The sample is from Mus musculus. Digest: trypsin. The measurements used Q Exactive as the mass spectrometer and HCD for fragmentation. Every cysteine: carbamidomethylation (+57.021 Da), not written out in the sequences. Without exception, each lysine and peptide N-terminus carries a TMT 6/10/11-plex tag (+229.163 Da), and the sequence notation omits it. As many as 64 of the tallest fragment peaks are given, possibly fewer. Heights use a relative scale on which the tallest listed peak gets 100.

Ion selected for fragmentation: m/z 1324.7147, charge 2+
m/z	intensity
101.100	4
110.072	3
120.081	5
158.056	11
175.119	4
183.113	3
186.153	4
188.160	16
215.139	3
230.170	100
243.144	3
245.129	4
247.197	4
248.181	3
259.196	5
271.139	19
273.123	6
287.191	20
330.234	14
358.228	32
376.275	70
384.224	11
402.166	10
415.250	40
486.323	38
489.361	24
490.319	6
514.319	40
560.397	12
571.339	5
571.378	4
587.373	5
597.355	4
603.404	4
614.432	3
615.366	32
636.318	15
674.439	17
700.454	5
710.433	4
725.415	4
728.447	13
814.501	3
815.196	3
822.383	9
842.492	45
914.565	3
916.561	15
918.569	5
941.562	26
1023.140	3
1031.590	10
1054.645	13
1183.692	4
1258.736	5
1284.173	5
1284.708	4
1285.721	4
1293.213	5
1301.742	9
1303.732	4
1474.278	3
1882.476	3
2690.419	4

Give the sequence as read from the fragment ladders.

Precursor (2+) at m/z 1324.7147: neutral mass 2647.415 Da.

y series read C-terminus first; origin at water plus a proton (19.018):
y1 376.275: +357.257 = K(+229.16)
y2 489.361: +113.086 = L/I
y3 560.397: +71.036 = A
y4 674.439: +114.042 = N
y6 916.561: +242.122 = maybe E + L/I; order not shown
y7 1031.590: +115.029 = D
Last y ion to MH+: 1616.83 = residues not identified by this step

The b ions, taken from the N-terminus, build up from a proton (1.007):
b1 287.191: +286.184 = G with the terminal +229.16
b2 358.228: +71.037 = A
b3 415.250: +57.022 = G
b4 514.319: +99.069 = V
b5 615.366: +101.047 = T
b6 728.447: +113.081 = L/I
b7 842.492: +114.045 = N
b8 941.562: +99.070 = V
b9 1054.645: +113.083 = L/I
b10 1183.692: +129.047 = E

Joining the ladders at b 1183.692 and y 1031.590: 434.15 = residues not identified by this step

Partial sequence: GAGVTLNVLE{434.15}D{242.122}NALK. I and L are not distinguished.

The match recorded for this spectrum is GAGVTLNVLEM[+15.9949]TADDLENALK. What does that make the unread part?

M[+15.9949]TAD accounts for the 434.15 gap (calc. 434.147).
LE accounts for the 242.122 gap (calc. 242.127).
Peptide mass: 2647.414 Da (calculated).

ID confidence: near certain
Assignments: 230.170 [cleaved tag], 376.275 [y1+], 842.492 [b7+], 415.250 [b3+], 514.319 [b4+], 486.323 [a4+], 615.366 [b5+], 358.228 [b2+], 941.562 [b8+], 489.361 [y2+], 287.191 [b1+], 674.439 [y4+], 916.561 [y6+], 330.234 [a2+], 1054.645 [b9+], 728.447 [b6+], 560.397 [y3+], 1031.590 [y7+], 259.196 [a1+], 700.454 [a6+], 587.373 [a5+], 710.433 [b6-H2O+], 597.355 [b5-H2O+], 1183.692 [b10+], 215.139 [int. TL], 814.501 [a7+]